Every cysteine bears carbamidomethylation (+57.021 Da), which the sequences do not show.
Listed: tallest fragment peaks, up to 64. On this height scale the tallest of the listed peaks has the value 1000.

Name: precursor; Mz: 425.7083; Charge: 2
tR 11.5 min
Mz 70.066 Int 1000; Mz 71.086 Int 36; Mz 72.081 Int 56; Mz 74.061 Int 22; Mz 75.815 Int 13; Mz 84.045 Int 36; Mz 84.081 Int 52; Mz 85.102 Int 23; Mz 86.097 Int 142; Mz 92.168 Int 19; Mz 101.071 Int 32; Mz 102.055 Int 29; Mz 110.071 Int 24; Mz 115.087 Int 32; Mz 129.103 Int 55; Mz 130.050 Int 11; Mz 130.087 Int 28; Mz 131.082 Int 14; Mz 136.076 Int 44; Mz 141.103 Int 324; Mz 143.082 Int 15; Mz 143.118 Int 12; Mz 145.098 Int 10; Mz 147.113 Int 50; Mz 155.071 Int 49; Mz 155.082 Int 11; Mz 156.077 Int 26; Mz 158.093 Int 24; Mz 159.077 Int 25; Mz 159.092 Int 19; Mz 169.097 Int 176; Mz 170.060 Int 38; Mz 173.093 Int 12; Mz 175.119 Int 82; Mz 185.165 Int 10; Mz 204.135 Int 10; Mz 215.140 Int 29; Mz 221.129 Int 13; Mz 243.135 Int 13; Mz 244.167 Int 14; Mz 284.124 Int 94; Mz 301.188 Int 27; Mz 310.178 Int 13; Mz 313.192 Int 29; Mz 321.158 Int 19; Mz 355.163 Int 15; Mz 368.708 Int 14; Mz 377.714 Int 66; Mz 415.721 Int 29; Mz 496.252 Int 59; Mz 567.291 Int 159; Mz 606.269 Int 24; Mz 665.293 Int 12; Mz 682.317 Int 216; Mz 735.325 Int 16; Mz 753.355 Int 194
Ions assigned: 175.119 y_1 +R, 496.252 y_4 +GTY, 567.291 y_5 +A, 682.317 y_6 +D, 753.355 y_7 +A, 169.097 b_2 +PA, 284.124 b_3 +D, 355.163 b_4 +A, 158.093 y_1-NH3, 321.158 y_2-NH3, 665.293 y_6-NH3, 141.103 a_2, 131.082 internal GT-CO, 159.077 internal GT, 70.066 imm(P), 74.061 imm(T), 136.076 imm(Y)
Hits: {"PADAGTYR": "80%", "EGPAHDPK": "15%"}

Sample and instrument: This one is from Mus musculus. Sample conditions: material: brain tryptic digest; dose: 100 ng peptide injected. The peptides result from digestion with trypsin. Spectra from Q Exactive, fragmentation method HCD.